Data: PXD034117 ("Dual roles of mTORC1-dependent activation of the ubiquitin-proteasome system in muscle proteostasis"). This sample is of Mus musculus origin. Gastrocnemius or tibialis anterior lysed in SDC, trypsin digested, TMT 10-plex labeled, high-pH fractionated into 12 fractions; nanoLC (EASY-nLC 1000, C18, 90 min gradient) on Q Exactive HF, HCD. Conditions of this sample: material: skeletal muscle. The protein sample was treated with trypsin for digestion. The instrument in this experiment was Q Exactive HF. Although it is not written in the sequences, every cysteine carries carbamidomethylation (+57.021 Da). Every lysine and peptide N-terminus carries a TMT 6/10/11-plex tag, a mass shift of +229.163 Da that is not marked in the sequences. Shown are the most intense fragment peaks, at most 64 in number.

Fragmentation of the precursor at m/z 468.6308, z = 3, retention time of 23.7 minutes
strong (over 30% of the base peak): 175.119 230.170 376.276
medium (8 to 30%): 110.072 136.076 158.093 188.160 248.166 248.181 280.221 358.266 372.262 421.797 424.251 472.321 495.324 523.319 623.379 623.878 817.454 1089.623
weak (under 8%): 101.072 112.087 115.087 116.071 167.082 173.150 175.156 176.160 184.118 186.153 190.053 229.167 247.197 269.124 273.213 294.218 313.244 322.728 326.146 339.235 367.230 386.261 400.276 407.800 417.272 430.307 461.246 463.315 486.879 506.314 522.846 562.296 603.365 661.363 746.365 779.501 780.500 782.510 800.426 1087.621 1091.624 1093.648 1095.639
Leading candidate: KGVVTTGQR
Confidence in the match: 99%
Elemental formula: C55[13C]8H112N16[15N]2O17
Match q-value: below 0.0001
From protein: Prostaglandin F2 receptor negative regulator (Ptgfrn, Q9WV91)
Position in protein: 752-760
Order not shown by the fragments: G7-Q8
Interpreted peaks:
175.119	y1
461.246	y4
562.296	y5
661.363	y6
817.454	y8
294.218	b1²⁺
322.728	b2²⁺
372.262	b3²⁺
421.797	b4²⁺
472.321	b5²⁺
522.846	b6²⁺
158.093	y1-NH3
800.426	y8-NH3
463.315	b5-H2O²⁺
101.072	imm Q
112.087	imm R-NH3
230.170	whole tag